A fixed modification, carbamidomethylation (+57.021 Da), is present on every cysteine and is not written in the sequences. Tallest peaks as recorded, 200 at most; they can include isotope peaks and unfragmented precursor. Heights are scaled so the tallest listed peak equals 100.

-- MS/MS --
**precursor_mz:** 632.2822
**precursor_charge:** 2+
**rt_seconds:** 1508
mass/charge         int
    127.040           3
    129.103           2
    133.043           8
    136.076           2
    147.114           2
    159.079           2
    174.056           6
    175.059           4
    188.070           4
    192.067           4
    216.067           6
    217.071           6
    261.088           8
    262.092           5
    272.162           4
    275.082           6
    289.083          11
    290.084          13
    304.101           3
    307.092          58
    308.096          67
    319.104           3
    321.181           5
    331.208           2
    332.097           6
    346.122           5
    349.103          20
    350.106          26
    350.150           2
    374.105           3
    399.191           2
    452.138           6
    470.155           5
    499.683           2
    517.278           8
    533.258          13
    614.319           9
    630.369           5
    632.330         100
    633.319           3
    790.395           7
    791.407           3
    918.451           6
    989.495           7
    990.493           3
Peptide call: CNAQCIGEGVR (confidence 99%)
Mods: only the fixed ones
Monoisotopic mass: 1262.5496 Da
Precursor error: +0.2 ppm
Explained intensity: 12%
Backbone bonds with an ion: 6 of 10
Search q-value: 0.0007
Measured neutral mass: 1262.550 Da
Order not fixed by the main ion series: C1-N2, G7-E8, G9-R11
Fragment assignments: 133.043 = a1, 275.082 = b2, 331.208 = y3, 346.122 = b3, 517.278 = y5, 630.369 = y6, 790.395 = y7, 918.451 = y8, 989.495 = y9, 990.493 = y9 M+1

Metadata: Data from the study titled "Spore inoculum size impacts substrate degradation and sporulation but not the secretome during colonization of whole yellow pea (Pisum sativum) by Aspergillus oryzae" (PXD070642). The study's record names Lathyrus oleraceus and Aspergillus oryzae RIB40. The proteins underwent trypsin digestion. For these measurements the instrument was Orbitrap Exploris 480.